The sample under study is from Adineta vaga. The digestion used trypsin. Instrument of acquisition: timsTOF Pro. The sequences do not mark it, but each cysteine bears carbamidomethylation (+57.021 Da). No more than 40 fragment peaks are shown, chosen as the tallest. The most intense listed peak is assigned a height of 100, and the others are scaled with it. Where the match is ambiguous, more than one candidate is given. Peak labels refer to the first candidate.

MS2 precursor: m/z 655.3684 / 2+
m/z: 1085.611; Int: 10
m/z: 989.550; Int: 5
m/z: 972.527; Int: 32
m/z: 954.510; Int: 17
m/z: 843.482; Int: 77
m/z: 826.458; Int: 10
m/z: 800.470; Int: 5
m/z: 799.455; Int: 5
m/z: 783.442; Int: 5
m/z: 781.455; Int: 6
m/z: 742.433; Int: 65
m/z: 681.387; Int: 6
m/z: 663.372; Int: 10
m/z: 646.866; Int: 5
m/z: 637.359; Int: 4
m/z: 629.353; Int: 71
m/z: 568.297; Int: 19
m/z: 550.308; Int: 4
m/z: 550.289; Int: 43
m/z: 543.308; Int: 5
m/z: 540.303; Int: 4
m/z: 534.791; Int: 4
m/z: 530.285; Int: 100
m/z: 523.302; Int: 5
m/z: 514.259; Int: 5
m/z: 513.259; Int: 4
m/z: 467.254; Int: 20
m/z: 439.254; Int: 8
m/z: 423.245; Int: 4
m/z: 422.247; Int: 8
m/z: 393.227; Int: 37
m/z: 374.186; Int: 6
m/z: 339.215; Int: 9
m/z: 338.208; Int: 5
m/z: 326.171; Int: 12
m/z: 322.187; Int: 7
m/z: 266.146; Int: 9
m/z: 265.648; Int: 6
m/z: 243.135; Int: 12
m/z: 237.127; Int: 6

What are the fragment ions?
{"y2 +FR": 322.19, "y3 +A": 393.23, "y4 +H": 530.29, "y5 +V": 629.35, "y6 +L": 742.43, "y7 +T": 843.48, "y7^2+": 422.25, "y8 +E": 972.53, "y9 +L": 1085.61, "y9^2+": 543.31, "b3 +[Gln->pyro-Glu]-QIL": 338.21, "b4 +E": 467.25, "b5 +T": 568.30, "b6 +L": 681.39, "y4-NH3": 513.26, "y7-NH3": 826.46, "y8-H2O": 954.51, "y9-NH3^2+": 534.79, "b5-H2O": 550.29, "b6-H2O": 663.37, "a4": 439.25, "a5": 540.30, "int(LE)": 243.14}

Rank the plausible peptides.
[Gln->pyro-Glu]-QILETLVHAFR 99%

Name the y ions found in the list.
y2, y3, y4, y5, y6, y7, y8 and y9.

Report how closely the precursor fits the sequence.
The calculated m/z comes out at 655.3668, for an error of +2.5 ppm.

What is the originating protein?
Transportin-1 (EDS130_LOCUS14979, A0A814GZU1, Adineta ricciae), residues 554 to 564; it is shared, with other genes numbering 5.

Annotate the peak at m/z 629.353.
It is y5 at m/z 629.353: the last 5 residues (VHAFR), charge 1+.